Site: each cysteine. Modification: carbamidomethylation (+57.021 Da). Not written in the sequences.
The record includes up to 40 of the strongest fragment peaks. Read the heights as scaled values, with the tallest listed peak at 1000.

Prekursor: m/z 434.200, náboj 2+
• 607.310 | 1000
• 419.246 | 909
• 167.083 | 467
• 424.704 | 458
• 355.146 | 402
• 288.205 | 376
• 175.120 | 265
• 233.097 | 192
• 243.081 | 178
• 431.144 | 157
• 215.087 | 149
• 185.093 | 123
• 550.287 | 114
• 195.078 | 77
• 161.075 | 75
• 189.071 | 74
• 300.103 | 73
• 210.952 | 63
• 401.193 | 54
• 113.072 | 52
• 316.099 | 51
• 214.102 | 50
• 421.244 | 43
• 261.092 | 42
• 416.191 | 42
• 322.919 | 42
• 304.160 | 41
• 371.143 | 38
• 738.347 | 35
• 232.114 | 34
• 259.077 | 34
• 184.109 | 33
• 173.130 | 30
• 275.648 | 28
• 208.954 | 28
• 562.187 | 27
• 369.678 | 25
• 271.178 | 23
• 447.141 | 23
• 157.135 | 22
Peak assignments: y1 = 175.120 | y2 = 288.205 | y3 = 419.246 | y4 = 550.287 | y4(2+) = 275.648 | y5 = 607.310 | y5(2+) = 304.160 | y6 = 738.347 | y6(2+) = 369.678 | b2 = 261.092 | y2-17 = 271.178 | b2-18 = 243.081 | b3-18 = 300.103 | b4-18 = 431.144 | b5-18 = 562.187 | a2 = 233.097 | internal MG-28 = 161.075 | internal MG = 189.071
Sequence: Q[Deamidated]MGMMLR
ID confidence: 99%
Modified residues: deamidation on Q1
Chemical formula: C34H62N10O10S3
Monoisotopic mass: 866.3813 Da
Share of listed intensity explained: 61%
Taxon: Homo sapiens
Residues the ladder does not order: none

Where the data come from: The sample was taken from Homo sapiens. Protease: trypsin. Note that fragmentation was by HCD.